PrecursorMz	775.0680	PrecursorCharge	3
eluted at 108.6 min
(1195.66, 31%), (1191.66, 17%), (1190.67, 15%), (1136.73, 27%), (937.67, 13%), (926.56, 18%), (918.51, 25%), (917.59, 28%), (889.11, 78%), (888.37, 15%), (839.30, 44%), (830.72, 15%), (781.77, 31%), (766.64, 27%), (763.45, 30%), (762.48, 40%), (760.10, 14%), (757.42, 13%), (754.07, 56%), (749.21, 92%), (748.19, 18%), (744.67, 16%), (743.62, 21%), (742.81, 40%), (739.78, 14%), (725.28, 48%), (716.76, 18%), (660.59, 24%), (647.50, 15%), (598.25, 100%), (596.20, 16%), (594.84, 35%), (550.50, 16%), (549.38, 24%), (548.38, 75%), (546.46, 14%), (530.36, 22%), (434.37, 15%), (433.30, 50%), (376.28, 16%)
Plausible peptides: {"(+229.16)-SASATGNVC(+57.02)IEEIDVDGK(+229.16)": "90%"}
Mods: a TMT 6/10/11-plex tag on the N-terminus, carbamidomethylation on C9 and a TMT 6/10/11-plex tag on K18
Molecular formula: C91[13C]8H165N23[15N]2O36S
Theoretical neutral mass: 2322.1779 Da
Precursor mass error: +1.8 ppm
Share of listed intensity explained: 40%
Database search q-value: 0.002
From protein: Lamin-B1 (LMNB1, P20700)
Position in protein: 435-452
Taxon: Homo sapiens
Precursor neutral mass: 2322.182 Da
Cleavage: one end was not made by the enzyme
Order not shown by the fragments: S1-A4, T5-V8, C9-I10, D14-V15
Interpreted peaks:
- y1+, 376.28
- y2+, 433.30
- y3+, 548.38
- y5+, 762.48
- b4+, 546.46
- b8+, 917.59
- b10+, 1190.67
- b10++, 596.20
- b11++, 660.59
- b12++, 725.28
- b13++, 781.77
- b15++, 888.37
- y3-H2O+ or b9-H2O++, 530.36
- y4+ or b5+, 647.50
- y13++ or b14++, 839.30
- y2+ isotope, 434.37
- y3+ isotope, 549.38

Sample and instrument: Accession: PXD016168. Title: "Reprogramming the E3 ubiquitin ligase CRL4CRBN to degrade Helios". Taxonomy: Homo sapiens. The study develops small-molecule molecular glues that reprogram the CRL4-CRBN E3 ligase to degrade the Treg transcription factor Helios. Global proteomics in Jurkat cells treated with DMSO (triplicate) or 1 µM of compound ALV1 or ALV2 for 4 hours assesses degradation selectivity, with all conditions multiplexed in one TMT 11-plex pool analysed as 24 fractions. Sample conditions: run type: fraction series; strain: Jurkat; material: cells; health: T-cell acute lymphoblastic leukemia cell line; time: 4 hours; tmt channels: vehicle (DMSO) x3, ALV1 1 µM, ALV2 1 µM; fraction: 22. The proteins had been digested by trypsin. Acquired on Orbitrap Fusion Lumos with CID. Low-resolution MS/MS; allow 0.5 m/z on fragment masses.